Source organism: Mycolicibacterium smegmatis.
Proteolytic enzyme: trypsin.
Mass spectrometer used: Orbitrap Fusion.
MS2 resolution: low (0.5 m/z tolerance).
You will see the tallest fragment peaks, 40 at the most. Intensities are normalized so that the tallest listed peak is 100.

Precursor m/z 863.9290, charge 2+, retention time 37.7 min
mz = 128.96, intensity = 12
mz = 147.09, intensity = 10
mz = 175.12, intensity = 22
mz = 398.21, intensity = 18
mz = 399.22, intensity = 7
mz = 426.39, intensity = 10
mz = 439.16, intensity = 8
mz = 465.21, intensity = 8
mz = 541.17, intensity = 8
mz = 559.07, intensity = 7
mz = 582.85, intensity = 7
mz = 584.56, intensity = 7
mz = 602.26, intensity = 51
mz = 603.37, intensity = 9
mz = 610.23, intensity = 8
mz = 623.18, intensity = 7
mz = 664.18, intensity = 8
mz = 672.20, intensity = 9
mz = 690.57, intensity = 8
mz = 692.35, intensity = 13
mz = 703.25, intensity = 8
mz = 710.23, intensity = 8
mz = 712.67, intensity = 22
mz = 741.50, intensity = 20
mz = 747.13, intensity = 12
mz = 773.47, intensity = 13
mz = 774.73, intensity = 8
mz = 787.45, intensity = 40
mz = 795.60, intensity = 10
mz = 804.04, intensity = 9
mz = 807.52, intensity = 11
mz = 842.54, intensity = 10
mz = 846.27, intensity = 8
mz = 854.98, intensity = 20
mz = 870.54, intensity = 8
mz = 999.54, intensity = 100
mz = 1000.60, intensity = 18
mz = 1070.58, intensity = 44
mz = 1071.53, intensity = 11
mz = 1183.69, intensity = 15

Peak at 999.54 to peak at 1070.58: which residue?
The gap equals 71.04 and corresponds to alanine (A), which has a residue mass of 71.04.

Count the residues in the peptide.
It contains 18 residues.

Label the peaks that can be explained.
m/z 175.12: y1 +R
m/z 602.26: y5
m/z 787.45: y7 +GK
m/z 999.54: y9 +PD
m/z 1070.58: y10 +A
m/z 1183.69: y11 +L
m/z 741.50: y15^2+
m/z 439.16: b6-H2O
m/z 710.23: b9-H2O
m/z 807.52: b10-H2O
m/z 854.98: prec-H2O^2+
m/z 603.37: y5 M+1
m/z 1000.60: y9 M+1
m/z 1071.53: y10 M+1

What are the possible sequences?
GSTGPGSLAPDGKPWGSR (very strong)

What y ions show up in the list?
y1, y5, y7, y9, y10, y11 and y15.

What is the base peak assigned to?
The peak at m/z 999.54 is y9: the last 9 residues (PDGKPWGSR), charge 1+.